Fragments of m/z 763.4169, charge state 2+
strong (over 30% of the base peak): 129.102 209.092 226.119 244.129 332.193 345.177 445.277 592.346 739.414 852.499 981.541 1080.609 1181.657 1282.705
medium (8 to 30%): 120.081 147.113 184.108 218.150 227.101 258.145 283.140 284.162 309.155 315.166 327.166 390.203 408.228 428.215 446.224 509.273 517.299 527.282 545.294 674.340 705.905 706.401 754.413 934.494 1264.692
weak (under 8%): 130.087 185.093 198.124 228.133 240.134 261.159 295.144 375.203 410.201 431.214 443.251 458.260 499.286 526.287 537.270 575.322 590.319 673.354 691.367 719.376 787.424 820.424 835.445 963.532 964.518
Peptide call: DKTTVELFFLNAK (99%)
PTMs: none; Molecular formula: C71H112N16O21; Calculated monoisotopic mass: 1524.8188 Da; Explained intensity: 85%; Observed mass: 1524.819 Da
Marked peaks:
y1	147.11
y2	218.15
y3	332.19
y4	445.28
y5	592.35
y6	739.41
y7	852.50
y8	981.54
y9	1080.61
y10	1181.66
y11	1282.71
y12++	705.91
b2	244.13
b3	345.18
b4	446.22
b5	545.29
b6	674.34
b7	787.42
b8	934.49
y1-H2O	129.10
y1-NH3	130.09
y3-NH3	315.17
y5-NH3	575.32
y8-H2O	963.53
y8-NH3	964.52
y11-H2O	1264.69
b2-H2O	226.12
b2-NH3	227.10
b3-H2O	327.17
b4-H2O	428.22
b5-H2O	527.28
a5	517.30
prec-H2O++	754.41
internal-LN	228.13
internal-LF	261.16
internal-FF	295.14
internal-FLN	375.20
internal-ELF	390.20
internal-LFF	408.23
internal-TTVE	431.21
internal-TVEL	443.25
internal-ELFF	537.27
imm. F	120.08
y12++ 13C	706.40

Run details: Sample conditions: run type: standard. Fragmentation was carried out by HCD. Material: synthetic peptides.